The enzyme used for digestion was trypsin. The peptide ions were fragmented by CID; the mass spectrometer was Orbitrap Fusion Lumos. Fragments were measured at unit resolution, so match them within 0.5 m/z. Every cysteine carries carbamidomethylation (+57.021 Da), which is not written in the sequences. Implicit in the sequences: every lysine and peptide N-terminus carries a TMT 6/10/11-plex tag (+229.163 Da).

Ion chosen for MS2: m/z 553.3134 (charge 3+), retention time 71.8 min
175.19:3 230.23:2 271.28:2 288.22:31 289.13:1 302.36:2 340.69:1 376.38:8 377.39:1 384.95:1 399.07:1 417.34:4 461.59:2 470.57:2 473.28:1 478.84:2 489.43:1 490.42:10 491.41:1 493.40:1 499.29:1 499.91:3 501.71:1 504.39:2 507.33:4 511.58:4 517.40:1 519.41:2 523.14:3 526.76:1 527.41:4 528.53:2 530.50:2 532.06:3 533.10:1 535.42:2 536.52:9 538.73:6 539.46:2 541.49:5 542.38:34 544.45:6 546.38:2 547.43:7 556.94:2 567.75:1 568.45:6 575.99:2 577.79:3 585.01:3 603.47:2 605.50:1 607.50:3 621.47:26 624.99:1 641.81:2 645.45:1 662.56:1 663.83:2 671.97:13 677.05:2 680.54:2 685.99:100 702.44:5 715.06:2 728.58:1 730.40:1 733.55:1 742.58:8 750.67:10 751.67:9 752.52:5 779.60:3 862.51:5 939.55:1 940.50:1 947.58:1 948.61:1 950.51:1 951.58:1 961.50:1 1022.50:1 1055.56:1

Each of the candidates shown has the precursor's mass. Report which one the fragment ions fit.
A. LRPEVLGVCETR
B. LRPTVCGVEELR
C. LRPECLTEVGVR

Select B (LRPTVCGVEELR). Matching b and y ions: 7 for A, 17 for B and 5 for C.

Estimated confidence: 99%
Interpreted peaks: 175.19 -> y1, 288.22 -> y2, 417.34 -> y3, 546.38 -> y4, 702.44 -> y6, 862.51 -> y7, 532.06 -> y9^2+, 507.33 -> b7^2+, 556.94 -> b8^2+, 621.47 -> b9^2+, 685.99 -> b10^2+, 742.58 -> b11^2+, 271.28 -> y2-17, 680.54 -> b4-17, 779.60 -> b5-17, 568.45 -> a3